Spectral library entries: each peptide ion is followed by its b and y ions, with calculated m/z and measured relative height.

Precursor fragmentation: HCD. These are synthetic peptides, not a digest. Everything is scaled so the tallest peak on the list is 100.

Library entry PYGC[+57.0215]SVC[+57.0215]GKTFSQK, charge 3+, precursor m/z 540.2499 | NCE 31
147.113=25 "y1+"
261.123=22 "b2+"
275.171=5 "y2+"
318.145=7 "b3+"
362.203=13 "y3+"
369.711=2 "y6++"
398.222=3 "y7++"
478.175=5 "b4+"
478.237=13 "y8++"
509.272=10 "y4+"
527.771=5 "y9++"
555.739=2 "b10++"
565.208=10 "b5+"
571.287=12 "y10++"
610.320=23 "y5+"
629.273=1 "b11++"
651.302=14 "y11++"
664.276=7 "b6+"
672.789=4 "b12++"
679.813=100 "y12++"
736.818=1 "b13++"
738.414=4 "y6+"
761.345=91 "y13++"
795.436=22 "y7+"
824.307=2 "b7+"
955.467=28 "y8+"
1009.423=2 "b9+"
1054.535=5 "y9+"
1141.567=7 "y10+"

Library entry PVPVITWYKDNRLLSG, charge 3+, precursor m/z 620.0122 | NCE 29
163.071=1 "y2+"
197.128=44 "b2+"
393.250=3 "b4+"
451.756=1 "y8++"
533.288=1 "y9++"
626.328=3 "y10++"
659.383=7 "y6+"
676.852=8 "y11++"
733.394=21 "y12++"
774.410=6 "y7+"
782.928=8 "y13++"
831.454=100 "y14++"
880.988=3 "y15++"
902.505=6 "y8+"
1065.569=7 "y9+"
1251.648=5 "y10+"
1352.696=5 "y11+"
1465.780=2 "y12+"

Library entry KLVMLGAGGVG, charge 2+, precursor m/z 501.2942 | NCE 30
175.108=17 "y2+"
232.129=2 "y3+"
242.186=3 "b2+"
289.151=4 "y4+"
321.704=1 "b6++"
341.255=11 "b3+"
357.223=13 "b7++"
360.188=1 "y5+"
385.733=22 "b8++"
414.244=9 "b9++"
417.209=7 "y6+"
472.295=7 "b4+"
530.293=5 "y7+"
585.379=14 "b5+"
642.401=8 "b6+"
661.334=2 "y8+"
713.438=8 "b7+"
770.459=8 "b8+"
827.481=100 "b9+"
926.549=2 "b10+"

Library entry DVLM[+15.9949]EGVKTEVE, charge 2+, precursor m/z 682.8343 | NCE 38
148.060=80 "y1+"
215.103=100 "b2+"
247.129=41 "y2+"
328.187=43 "b3+"
475.222=14 "b4+"
604.265=4 "b5+"
605.314=33 "y5+"
661.286=8 "b6+"
704.383=4 "y6+"
760.355=6 "b7+"
761.404=14 "y7+"
890.447=14 "y8+"
989.497=4 "b9+"
1037.482=6 "y9+"
1118.540=4 "b10+"

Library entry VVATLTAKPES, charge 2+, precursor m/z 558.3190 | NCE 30
106.050=4 "y1+"
199.144=100 "b2+"
270.181=25 "b3+"
332.145=36 "y3+"
371.229=14 "b4+"
373.208=4 "y7++"
460.240=17 "y4+"
484.313=3 "b5+"
531.277=16 "y5+"
585.361=1 "b6+"
632.325=42 "y6+"
745.409=21 "y7+"
846.457=20 "y8+"
917.494=50 "y9+"
1016.562=3 "y10+"

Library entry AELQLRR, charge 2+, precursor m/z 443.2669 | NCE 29
175.119=60 "y1+"
201.087=50 "b2+"
343.227=100 "y5++"
407.748=10 "y6++"
711.415=30 "b6+"

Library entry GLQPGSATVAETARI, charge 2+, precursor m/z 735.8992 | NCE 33
171.113=16 "b2+"
288.203=2 "y2+"
299.171=9 "b3+"
359.240=2 "y3+"
460.288=7 "y4+"
586.817=22 "y12++"
589.330=6 "y5+"
660.367=21 "y6+"
759.436=12 "y7+"
860.484=18 "y8+"
931.521=11 "y9+"
1018.553=9 "y10+"
1075.574=13 "y11+"
1172.627=100 "y12+"